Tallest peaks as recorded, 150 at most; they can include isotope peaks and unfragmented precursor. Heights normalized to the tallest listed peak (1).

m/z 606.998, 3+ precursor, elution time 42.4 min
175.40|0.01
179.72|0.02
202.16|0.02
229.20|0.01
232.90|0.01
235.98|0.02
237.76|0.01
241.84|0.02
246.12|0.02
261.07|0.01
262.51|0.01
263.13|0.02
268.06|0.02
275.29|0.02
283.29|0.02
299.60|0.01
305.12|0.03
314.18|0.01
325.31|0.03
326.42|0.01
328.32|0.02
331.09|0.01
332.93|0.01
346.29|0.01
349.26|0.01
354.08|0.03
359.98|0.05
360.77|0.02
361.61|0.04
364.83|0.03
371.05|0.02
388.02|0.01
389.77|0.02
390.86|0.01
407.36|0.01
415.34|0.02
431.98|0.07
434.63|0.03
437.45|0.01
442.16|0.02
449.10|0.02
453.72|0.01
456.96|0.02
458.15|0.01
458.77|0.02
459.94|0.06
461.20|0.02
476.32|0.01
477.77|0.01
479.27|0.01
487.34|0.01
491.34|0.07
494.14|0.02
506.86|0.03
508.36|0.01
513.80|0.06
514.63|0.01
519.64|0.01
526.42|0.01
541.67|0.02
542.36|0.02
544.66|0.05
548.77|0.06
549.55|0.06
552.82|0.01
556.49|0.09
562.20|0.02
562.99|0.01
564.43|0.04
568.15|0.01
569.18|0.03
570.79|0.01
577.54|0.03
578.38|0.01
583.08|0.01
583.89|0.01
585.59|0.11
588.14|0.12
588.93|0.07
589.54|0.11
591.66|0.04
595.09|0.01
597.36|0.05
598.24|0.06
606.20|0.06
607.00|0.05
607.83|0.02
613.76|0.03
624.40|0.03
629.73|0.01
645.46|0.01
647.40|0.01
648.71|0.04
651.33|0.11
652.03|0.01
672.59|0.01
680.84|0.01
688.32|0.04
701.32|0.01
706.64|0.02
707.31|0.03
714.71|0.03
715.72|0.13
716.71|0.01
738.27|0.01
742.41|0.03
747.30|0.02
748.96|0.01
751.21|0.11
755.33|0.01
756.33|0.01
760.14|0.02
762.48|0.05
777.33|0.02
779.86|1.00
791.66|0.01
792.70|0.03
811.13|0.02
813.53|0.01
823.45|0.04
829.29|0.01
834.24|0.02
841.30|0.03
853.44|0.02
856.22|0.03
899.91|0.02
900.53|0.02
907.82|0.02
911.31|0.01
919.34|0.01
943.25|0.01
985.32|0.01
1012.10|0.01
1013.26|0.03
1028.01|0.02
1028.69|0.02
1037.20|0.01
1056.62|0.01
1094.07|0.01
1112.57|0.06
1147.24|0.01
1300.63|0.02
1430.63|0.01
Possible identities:
#1 LM[Oxidation]GAEPGDLLVFVADKK 0.99
Mods: oxidation on M2
Theoretical neutral mass: 1817.9597 Da
Share of listed intensity explained: 34%
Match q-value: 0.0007
From protein: Aspartate--tRNA ligase (aspS, A0A2T5IKC0)
Protein's organism: Trichococcus patagoniensis
Order not shown by the fragments: A4-E5, P6-V11, F12-D15
Peak assignments: y2+ at 275.29, b11++ at 556.49, b6-H2O+ at 597.36, y12++ at 651.33, b14++ or y13++ at 715.72, y14++ at 751.21, y15++ at 779.86, y16++ at 853.44, b11+ at 1112.57

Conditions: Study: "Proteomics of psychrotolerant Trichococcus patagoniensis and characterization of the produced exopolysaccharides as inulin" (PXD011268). The specimen is from Trichococcus patagoniensis. Digestion protease: trypsin. The peptide ions were fragmented by CID; the mass spectrometer was LTQ Orbitrap. Low-resolution MS/MS; allow 0.5 m/z on fragment masses.